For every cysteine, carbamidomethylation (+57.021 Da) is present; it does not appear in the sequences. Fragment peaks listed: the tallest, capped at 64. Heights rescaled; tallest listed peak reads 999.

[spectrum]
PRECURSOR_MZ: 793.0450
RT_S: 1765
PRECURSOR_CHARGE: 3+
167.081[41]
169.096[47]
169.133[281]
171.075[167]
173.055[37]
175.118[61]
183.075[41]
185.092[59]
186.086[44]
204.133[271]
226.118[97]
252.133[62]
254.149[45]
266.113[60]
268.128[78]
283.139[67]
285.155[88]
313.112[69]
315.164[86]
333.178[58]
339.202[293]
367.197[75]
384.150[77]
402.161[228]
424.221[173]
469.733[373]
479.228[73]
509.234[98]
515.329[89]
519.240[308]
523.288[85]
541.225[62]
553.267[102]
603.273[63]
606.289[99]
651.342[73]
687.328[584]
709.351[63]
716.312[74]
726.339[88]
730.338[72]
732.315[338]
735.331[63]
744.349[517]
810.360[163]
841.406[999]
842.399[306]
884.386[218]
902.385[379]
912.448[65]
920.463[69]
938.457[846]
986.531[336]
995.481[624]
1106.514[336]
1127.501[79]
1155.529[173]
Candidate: unidentified

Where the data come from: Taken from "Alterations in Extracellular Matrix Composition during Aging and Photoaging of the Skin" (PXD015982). The sample was prepared from Homo sapiens. Peptides were produced with trypsin as the protease. For these measurements the instrument was LTQ Orbitrap Velos.